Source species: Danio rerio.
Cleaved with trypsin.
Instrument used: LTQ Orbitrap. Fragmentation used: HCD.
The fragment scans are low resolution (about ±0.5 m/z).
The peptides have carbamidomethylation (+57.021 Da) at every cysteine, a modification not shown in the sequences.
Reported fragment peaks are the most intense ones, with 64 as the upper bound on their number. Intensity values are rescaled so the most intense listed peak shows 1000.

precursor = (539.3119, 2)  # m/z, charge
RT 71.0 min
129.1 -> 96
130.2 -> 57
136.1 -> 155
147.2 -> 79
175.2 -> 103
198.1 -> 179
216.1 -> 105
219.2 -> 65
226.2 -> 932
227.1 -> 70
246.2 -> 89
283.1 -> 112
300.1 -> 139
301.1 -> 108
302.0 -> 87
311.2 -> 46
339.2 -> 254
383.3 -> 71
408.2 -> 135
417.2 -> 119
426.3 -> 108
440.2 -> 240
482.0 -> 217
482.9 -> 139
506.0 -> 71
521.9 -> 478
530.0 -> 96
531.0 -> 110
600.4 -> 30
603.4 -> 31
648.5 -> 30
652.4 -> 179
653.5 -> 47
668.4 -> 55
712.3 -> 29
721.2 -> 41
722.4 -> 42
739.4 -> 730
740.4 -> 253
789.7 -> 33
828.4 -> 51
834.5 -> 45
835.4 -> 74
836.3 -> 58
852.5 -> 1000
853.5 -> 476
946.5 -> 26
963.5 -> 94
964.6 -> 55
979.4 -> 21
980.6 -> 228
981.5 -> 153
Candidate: PQLSIVGHAR - near certain
Intensity explained: 67%; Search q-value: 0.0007; Precursor neutral mass: 1076.609 Da
Peak labels:
* 175.2 = y(1)
* 198.1 = a(2)
* 226.2 = b(2)
* 246.2 = y(2)
* 311.2 = a(3)
* 339.2 = b(3)
* 383.3 = y(3)
* 408.2 = b(4)-H2O
* 426.3 = b(4)
* 440.2 = y(4)
* 652.4 = y(6)
* 653.5 = y(6) isotope
* 722.4 = y(7)-NH3
* 739.4 = y(7)
* 740.4 = y(7) isotope
* 834.5 = y(8)-H2O
* 835.4 = y(8)-NH3
* 852.5 = y(8)
* 853.5 = y(8) isotope
* 963.5 = y(9)-NH3
* 964.6 = y(9)-NH3 isotope
* 980.6 = y(9)
* 981.5 = y(9) isotope